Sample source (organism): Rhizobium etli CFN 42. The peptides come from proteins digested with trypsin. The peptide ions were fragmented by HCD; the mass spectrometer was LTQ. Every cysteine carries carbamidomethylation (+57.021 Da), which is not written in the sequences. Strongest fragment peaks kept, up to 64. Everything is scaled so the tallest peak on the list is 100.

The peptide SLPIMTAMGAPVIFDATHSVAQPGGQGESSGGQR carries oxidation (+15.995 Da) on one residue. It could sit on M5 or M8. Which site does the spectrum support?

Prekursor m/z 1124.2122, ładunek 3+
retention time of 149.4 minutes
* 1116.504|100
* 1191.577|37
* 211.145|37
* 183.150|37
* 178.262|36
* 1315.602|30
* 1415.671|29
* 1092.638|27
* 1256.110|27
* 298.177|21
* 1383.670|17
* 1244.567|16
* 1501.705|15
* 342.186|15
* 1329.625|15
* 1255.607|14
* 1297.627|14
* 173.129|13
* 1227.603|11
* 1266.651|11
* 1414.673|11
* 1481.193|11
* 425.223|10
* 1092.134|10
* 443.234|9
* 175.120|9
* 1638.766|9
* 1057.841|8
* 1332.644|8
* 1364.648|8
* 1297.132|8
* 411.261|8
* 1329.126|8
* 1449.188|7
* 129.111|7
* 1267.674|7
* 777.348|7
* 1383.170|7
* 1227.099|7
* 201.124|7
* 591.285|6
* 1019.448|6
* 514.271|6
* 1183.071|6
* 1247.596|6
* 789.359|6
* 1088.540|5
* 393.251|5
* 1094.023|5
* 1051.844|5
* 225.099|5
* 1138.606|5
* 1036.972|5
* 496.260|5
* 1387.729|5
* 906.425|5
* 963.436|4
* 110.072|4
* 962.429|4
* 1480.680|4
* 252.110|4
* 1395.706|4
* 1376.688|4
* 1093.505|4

M8 bears the modification, and the peptide is SLPIMTAM(+15.99)GAPVIFDATHSVAQPGGQGESSGGQR. Fits M8, not M5: y27(2+) at 1329.126 and y28(2+) at 1364.648.

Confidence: firm
Peak identities: H immonium 110.072, a2 173.129, y1 175.120, internal-LP-CO 183.150, b2 201.124, internal-LP 211.145, internal-HS 225.099, b3 298.177, internal-PIM 342.186, b4-H2O 393.251, b4 411.261, internal-PIMT 443.234, internal-PIMTA 514.271, y6 591.285, y8 777.348, y10 962.429, y20(2+) 963.436, y11 1019.448, y21(2+) 1036.972, y22(2+) 1093.505, y12 1116.504, y24-NH3(2+) 1183.071, y24(2+) 1191.577, y25(2+) 1227.099, y25(2+)+i 1227.603, y13 1244.567, y26(2+) 1255.607, y26(2+)+i 1256.110, y27-CH4SO(2+) 1297.132, b26(2+) 1297.627, y14 1315.602, y27(2+) 1329.126, y27(2+)+i 1329.625, y28-CH4SO(2+) 1332.644, y28(2+) 1364.648, y15 1414.673, y30(2+) 1480.680, y30(2+)+i 1481.193, y16 1501.705, y17 1638.766